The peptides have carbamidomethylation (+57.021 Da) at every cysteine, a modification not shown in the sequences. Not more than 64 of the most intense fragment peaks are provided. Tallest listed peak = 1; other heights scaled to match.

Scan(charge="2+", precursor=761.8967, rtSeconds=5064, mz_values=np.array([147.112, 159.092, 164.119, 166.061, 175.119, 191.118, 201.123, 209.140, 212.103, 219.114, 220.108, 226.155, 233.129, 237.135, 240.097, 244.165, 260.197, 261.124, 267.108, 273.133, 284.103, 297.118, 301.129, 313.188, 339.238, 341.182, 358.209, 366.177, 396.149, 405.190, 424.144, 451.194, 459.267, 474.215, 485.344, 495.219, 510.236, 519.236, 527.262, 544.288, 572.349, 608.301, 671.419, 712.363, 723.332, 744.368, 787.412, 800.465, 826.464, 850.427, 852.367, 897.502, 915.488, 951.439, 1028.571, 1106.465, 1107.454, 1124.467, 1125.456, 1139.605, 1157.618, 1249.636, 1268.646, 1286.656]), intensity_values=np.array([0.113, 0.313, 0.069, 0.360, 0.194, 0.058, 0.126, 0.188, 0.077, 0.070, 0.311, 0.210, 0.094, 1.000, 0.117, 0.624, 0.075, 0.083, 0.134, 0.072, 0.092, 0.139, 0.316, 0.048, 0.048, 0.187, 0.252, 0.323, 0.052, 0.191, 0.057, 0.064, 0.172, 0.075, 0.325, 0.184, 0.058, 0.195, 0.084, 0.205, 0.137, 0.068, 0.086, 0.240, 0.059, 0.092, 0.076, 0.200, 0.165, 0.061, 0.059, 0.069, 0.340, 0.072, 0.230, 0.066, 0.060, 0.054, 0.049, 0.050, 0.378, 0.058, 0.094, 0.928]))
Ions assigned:
m/z 175.12: y_1
m/z 459.27: y_4
m/z 572.35: y_5
m/z 671.42: y_6
m/z 800.47: y_7
m/z 915.49: y_8
m/z 1028.57: y_9
m/z 1157.62: y_10
m/z 1286.66: y_11
m/z 712.36: y_12^2
m/z 237.14: b_2
m/z 366.18: b_3
m/z 495.22: b_4
m/z 608.30: b_5
m/z 723.33: b_6
m/z 852.37: b_7
m/z 951.44: b_8
m/z 1139.61: y_10-H2O
m/z 1268.65: y_11-H2O
m/z 209.14: a_2
m/z 267.11: HE internal
m/z 396.15: HEE internal
Rank 1: VHEEIDEVIGQVR
Posterior probability: 0.99
Competing matches: none in contention
Elemental formula: C65H107N19O23
Calculated monoisotopic mass: 1521.7787 Da
Error: +0.1 ppm
Share of listed intensity explained: 47%
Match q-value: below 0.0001
Observed mass: 1521.779 Da
Order not shown by the fragments: G10-V12

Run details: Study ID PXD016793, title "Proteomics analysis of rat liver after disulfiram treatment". The biological source of the sample is Rattus norvegicus. Conditions of this sample: strain: Sprague-Dawley; material: liver; treatment: none (standard diet alone); dose: 0 mg/kg body weight; medium: standard diet; time: 12 weeks. The enzyme used for digestion was trypsin. Acquisition details: instrument Q Exactive, fragmentation HCD.